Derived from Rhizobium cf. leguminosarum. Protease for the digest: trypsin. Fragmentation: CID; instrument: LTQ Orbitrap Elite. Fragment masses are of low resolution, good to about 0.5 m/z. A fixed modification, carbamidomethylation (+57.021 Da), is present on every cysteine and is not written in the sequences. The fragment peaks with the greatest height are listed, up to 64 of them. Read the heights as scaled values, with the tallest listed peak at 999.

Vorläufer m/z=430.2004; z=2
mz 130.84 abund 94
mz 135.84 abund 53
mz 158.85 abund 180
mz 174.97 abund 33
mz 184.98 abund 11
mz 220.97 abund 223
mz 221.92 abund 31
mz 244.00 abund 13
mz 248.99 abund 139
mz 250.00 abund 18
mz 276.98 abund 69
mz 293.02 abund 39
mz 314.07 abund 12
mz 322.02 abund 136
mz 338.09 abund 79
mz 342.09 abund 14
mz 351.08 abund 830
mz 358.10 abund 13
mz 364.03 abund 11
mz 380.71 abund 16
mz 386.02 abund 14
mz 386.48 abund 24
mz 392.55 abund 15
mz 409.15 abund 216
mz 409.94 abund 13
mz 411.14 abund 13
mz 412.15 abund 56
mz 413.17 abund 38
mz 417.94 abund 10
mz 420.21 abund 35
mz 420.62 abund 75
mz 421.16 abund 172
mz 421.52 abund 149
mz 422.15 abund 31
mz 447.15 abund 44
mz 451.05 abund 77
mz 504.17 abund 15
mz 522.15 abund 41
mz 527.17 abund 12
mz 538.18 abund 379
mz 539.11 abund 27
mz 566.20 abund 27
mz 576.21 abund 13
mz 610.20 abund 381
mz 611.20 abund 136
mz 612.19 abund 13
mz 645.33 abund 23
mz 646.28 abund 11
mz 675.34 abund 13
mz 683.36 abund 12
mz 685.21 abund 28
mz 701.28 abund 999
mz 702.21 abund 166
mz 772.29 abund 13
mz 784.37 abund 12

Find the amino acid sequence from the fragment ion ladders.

The precursor ion (m/z 430.2004, charge 2+) has a neutral mass of 858.386 Da.

Take water plus a proton (19.018) as the start and read the y series from the C-terminus:
y1 174.97: +155.95 = R
y2 338.09: +163.12 = Y
y3 409.15: +71.06 = A
y4 538.18: +129.03 = E
y5 701.28: +163.10 = Y
Gap from the last y ion to MH+: 158.11 = perhaps A + S, or G + T (order unknown)

Here is the b series, read from the N-terminus and starting from a proton (1.007):
b2 158.85: +157.84 = perhaps A + S, or G + T (order unknown)
b3 322.02: +163.17 = Y
b4 451.05: +129.03 = E
b5 522.15: +71.10 = A
b6 685.21: +163.06 = Y
MH+ - H2O - last b ion: 156.17 = R

From these steps alone: [157.84 Da]YEAYR.

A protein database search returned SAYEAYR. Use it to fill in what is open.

157.84 = SA (calculated 158.069)
Calculated mass 858.387 Da; observed 858.386 Da.

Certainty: 99%
Matched peaks: 158.85 is b2; 174.97 is y1; 322.02 is b3; 338.09 is y2; 351.08 is y5++; 409.15 is y3; 421.16 is parent-H2O++; 451.05 is b4; 522.15 is b5; 538.18 is y4; 539.11 is y4 iso1; 685.21 is b6; 701.28 is y5; 702.21 is y5 iso1